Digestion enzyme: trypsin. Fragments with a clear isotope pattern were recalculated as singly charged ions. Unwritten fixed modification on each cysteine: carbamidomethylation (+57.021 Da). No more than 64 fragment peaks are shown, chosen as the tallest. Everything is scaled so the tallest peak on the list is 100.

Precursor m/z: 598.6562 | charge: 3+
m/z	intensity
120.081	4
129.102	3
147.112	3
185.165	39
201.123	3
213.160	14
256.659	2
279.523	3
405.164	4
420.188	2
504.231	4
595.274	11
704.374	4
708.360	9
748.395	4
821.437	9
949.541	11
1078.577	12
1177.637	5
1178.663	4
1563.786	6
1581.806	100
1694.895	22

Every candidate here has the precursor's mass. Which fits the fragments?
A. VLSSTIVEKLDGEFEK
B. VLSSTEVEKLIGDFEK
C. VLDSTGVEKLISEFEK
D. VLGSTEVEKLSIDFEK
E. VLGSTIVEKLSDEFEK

B, which is VLSSTEVEKLIGDFEK.

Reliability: 99%
Identified fragments:
| m/z | ion |
|---|---|
| 147.112 | y1 |
| 595.274 | y5 |
| 708.360 | y6 |
| 821.437 | y7 |
| 949.541 | y8 |
| 1078.577 | y9 |
| 1177.637 | y10 |
| 704.374 | y12(2+) |
| 1581.806 | y14 |
| 1694.895 | y15 |
| 213.160 | b2 |
| 129.102 | y1-H2O |
| 1563.786 | y14-H2O |
| 185.165 | a2 |
| 201.123 | internal LS |
| 405.164 | internal SSTE |
| 120.081 | Imm-F |